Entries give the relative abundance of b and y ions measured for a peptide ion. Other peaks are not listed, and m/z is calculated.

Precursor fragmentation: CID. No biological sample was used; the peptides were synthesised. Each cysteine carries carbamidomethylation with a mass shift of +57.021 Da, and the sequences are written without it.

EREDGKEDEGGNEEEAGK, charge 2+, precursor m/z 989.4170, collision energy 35
[275.171, 20] (y3)
[286.151, 40] (b2)
[404.214, 60] (y4)
[415.194, 120] (b3)
[530.221, 839] (b4)
[533.257, 220] (y5)
[587.242, 80] (b5)
[658.771, 60] (b12++)
[662.299, 80] (y6)
[696.300, 20] (y13++)
[715.337, 180] (b6)
[776.342, 80] (y7)
[833.364, 120] (y8)
[844.380, 200] (b7)
[846.845, 20] (y16++)
[852.335, 60] (b15++)
[887.854, 120] (b16++)
[890.385, 619] (y9)
[916.364, 500] (b17++)
[924.896, 639] (y17++)
[959.406, 819] (b8)
[1019.428, 679] (y10)
[1088.449, 500] (b9)
[1134.455, 240] (y11)
[1145.471, 80] (b10)
[1202.492, 40] (b11)
[1263.497, 120] (y12)
[1316.535, 80] (b12)
[1391.592, 20] (y13)
[1445.578, 160] (b13)
[1448.614, 999] (y14)
[1563.641, 120] (y15)
[1574.620, 120] (b14)
[1703.663, 220] (b15)
[1831.721, 20] (b17)

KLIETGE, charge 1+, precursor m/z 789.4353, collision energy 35
[242.186, 30] (b2)
[306.130, 288] (y3)
[355.270, 636] (b3)
[435.172, 182] (y4)
[484.313, 908] (b4)
[548.256, 469] (y5)
[585.361, 999] (b5)
[642.382, 726] (b6)
[661.340, 318] (y6)

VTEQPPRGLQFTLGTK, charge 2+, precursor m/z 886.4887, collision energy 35
[305.182, 222] (y3)
[418.266, 185] (y4)
[458.225, 74] (b4)
[519.314, 204] (y5)
[553.801, 37] (b10++)
[555.277, 19] (b5)
[609.354, 55] (y11++)
[627.336, 74] (b11++)
[652.330, 37] (b6)
[657.880, 906] (y12++)
[666.382, 240] (y6)
[677.859, 92] (b12++)
[721.909, 999] (y13++)
[734.401, 37] (b13++)
[762.912, 148] (b14++)
[786.431, 314] (y14++)
[794.441, 92] (y7)
[808.431, 148] (b7)
[813.436, 222] (b15++)
[836.954, 518] (y15++)
[865.453, 111] (b8)
[907.525, 37] (y8)
[964.546, 204] (y9)
[978.537, 166] (b9)
[1106.595, 351] (b10)
[1120.647, 55] (y10)
[1217.700, 166] (y11)
[1253.664, 333] (b11)
[1314.753, 796] (y12)
[1354.711, 370] (b12)
[1467.795, 537] (b13)
[1524.817, 240] (b14)
[1571.854, 37] (y14)
[1625.865, 148] (b15)

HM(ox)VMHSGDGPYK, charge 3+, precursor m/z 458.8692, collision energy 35
[147.113, 125] (y1)
[285.102, 125] (b2)
[326.638, 812] (b5++)
[362.169, 62] (y7++)
[370.154, 375] (b6++)
[384.170, 125] (b3)
[398.665, 62] (b7++)
[430.698, 250] (y8++)
[464.250, 500] (y4)
[484.689, 250] (b9++)
[515.211, 500] (b4)
[533.216, 250] (b10++)
[545.753, 250] (y10++)
[579.277, 125] (y5)
[614.747, 624] (b11++)
[619.271, 687] (y11++)
[636.299, 437] (y6)
[652.269, 125] (b5)
[723.331, 999] (y7)

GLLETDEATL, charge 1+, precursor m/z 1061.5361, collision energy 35
[514.287, 60] (b5)
[629.314, 90] (b6)
[649.304, 50] (y6)
[758.357, 180] (b7)
[778.346, 50] (y7)
[829.394, 789] (b8)
[891.431, 50] (y8)
[930.441, 999] (b9)

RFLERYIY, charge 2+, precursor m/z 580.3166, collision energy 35
[182.081, 191] (y1)
[295.165, 64] (y2)
[304.177, 42] (b2)
[351.706, 468] (b5++)
[417.261, 106] (b3)
[433.238, 298] (b6++)
[458.229, 64] (y3)
[489.780, 999] (b7++)
[502.266, 42] (y7++)
[546.303, 319] (b4)
[614.330, 319] (y4)
[702.405, 42] (b5)
[743.372, 42] (y5)
[856.456, 149] (y6)
[865.468, 21] (b6)
[978.552, 170] (b7)
[1003.525, 276] (y7)

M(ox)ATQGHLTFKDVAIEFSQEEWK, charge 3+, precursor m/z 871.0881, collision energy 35
[296.142, 37] (y4++)
[320.127, 50] (b3)
[321.637, 25] (b6++)
[333.192, 137] (y2)
[360.172, 25] (y5++)
[403.688, 25] (y6++)
[448.186, 25] (b4)
[462.235, 37] (y3)
[477.222, 12] (y7++)
[502.237, 25] (b9++)
[505.208, 75] (b5)
[541.743, 37] (y8++)
[566.284, 50] (b10++)
[591.277, 187] (y4)
[598.285, 62] (y9++)
[623.798, 237] (b11++)
[633.804, 100] (y10++)
[642.266, 87] (b6)
[673.332, 412] (b12++)
[683.338, 100] (y11++)
[708.851, 587] (b13++)
[719.336, 200] (y5)
[755.350, 275] (b7)
[765.393, 599] (b14++)
[804.899, 162] (y13++)
[806.368, 699] (y6)
[829.914, 562] (b15++)
[856.398, 362] (b8)
[878.433, 25] (y14++)
[903.448, 325] (b16++)
[928.957, 150] (y15++)
[946.964, 250] (b17++)
[953.436, 824] (y7)
[985.499, 237] (y16++)
[1003.467, 237] (b9)
[1010.993, 212] (b18++)
[1054.028, 87] (y17++)
[1075.515, 262] (b19++)
[1082.479, 999] (y8)
[1131.562, 162] (b10)
[1140.036, 437] (b20++)
[1146.568, 100] (y19++)
[1195.563, 637] (y9)
[1197.092, 137] (y20++)
[1233.076, 337] (b21++)
[1246.589, 50] (b11)
[1266.600, 500] (y10)
[1345.657, 50] (b12)
[1365.668, 100] (y11)
[1416.694, 62] (b13)
[1480.695, 100] (y12)
[1529.778, 50] (b14)
[1608.790, 12] (y13)

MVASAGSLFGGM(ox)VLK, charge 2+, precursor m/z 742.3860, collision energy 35
[231.116, 50] (b2)
[260.197, 60] (y2)
[302.153, 80] (b3)
[359.265, 90] (y3)
[384.210, 30] (y7++)
[389.185, 50] (b4)
[460.222, 110] (b5)
[484.268, 20] (y9++)
[506.301, 70] (y4)
[517.244, 60] (b6)
[548.297, 10] (y11++)
[563.322, 210] (y5)
[591.813, 50] (y12++)
[604.276, 80] (b7)
[620.344, 629] (y6)
[627.332, 290] (y13++)
[676.866, 40] (y14++)
[717.360, 280] (b8)
[767.412, 999] (y7)
[864.428, 200] (b9)
[880.496, 280] (y8)
[921.450, 100] (b10)
[967.528, 230] (y9)
[978.471, 40] (b11)
[1024.550, 769] (y10)
[1095.587, 190] (y11)
[1125.507, 90] (b12)
[1182.619, 240] (y12)
[1224.575, 150] (b13)
[1253.656, 180] (y13)
[1337.659, 280] (b14)

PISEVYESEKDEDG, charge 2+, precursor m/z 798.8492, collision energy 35
[298.176, 30] (b3)
[427.219, 100] (b4)
[526.287, 140] (b5)
[563.231, 100] (y5)
[639.298, 120] (b11++)
[689.350, 180] (b6)
[692.273, 60] (y6)
[693.781, 20] (y12++)
[703.820, 370] (b12++)
[750.323, 10] (y13++)
[761.333, 999] (b13++)
[779.305, 190] (y7)
[818.393, 90] (b7)
[905.425, 40] (b8)
[908.348, 150] (y8)
[1034.468, 50] (b9)
[1071.411, 440] (y9)
[1162.563, 50] (b10)
[1170.480, 120] (y10)
[1277.590, 60] (b11)
[1299.522, 40] (y11)
[1386.554, 260] (y12)
[1406.632, 40] (b12)